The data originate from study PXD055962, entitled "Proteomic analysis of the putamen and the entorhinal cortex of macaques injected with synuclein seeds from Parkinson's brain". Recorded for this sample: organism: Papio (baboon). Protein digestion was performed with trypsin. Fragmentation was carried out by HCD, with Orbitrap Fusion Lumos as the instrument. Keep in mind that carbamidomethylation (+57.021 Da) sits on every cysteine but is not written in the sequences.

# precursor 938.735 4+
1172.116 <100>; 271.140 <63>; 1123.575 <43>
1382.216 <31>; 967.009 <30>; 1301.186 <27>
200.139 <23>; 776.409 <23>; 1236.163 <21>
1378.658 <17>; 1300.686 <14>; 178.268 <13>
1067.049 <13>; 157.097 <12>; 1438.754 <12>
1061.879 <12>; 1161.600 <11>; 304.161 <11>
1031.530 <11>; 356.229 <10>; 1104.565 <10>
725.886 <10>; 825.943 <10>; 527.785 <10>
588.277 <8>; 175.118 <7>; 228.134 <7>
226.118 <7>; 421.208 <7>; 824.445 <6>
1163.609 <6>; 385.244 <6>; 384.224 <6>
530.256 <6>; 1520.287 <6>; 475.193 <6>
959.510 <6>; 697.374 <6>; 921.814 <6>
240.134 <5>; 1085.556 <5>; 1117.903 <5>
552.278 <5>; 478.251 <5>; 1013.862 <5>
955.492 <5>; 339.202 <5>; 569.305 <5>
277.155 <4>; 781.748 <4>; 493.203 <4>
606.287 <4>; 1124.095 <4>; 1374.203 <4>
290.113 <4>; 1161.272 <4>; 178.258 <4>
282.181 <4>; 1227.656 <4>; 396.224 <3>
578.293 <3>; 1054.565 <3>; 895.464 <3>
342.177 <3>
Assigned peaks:
ion	m/z
y1 +R	175.118
y2 +E	304.161
y4 +PE	530.256
y8	955.492
y8++	478.251
y9 +V	1054.565
y9++	527.785
y12++ +PIE	697.374
y13++ +G	725.886
y14++ +T	776.409
y15++ +V	825.943
y18++ +GPQ	967.009
y19++ +E	1031.530
y20++ +A	1067.049
y22++ +PL	1172.116
y22+++	781.748
y23++ +K	1236.163
y23+++	824.445
y24++ +E	1300.686
y25++ +Y	1382.216
y25+++	921.814
y26++ +I	1438.754
y26+++	959.510
y27++ +Y	1520.287
y27+++	1013.862
y29+++ +GS	1061.879
y30+++ +A	1085.556
y31+++ +G	1104.565
y33+++ +IG	1161.272
b2 +GV	157.097
b3 +N	271.140
b4 +I	384.224
b7 +GGA	569.305
y7-NH3++	421.208
y22-NH3++	1163.609
y23-NH3++	1227.656
b7-NH3	552.278
a4	356.229
internal NI-CO	200.139
internal PQ	226.118
internal NI	228.134
internal YI	277.155
internal PLA	282.181
internal NIGG	342.177
y33+++ iso1	1161.600
y24++ iso1	1301.186
Hits:
1. GVNIGGAGSYIYEKPLAEGPQVTGPIEVPTARPEER (99%)
Modified residues: none; Backbone bonds with an ion: 24 of 35; Measured neutral mass: 3750.911 Da; Order taken from the database: G1-V2, G8-S9, P15-L16, G19-Q21, P25-E27, P29-R32, P33-E34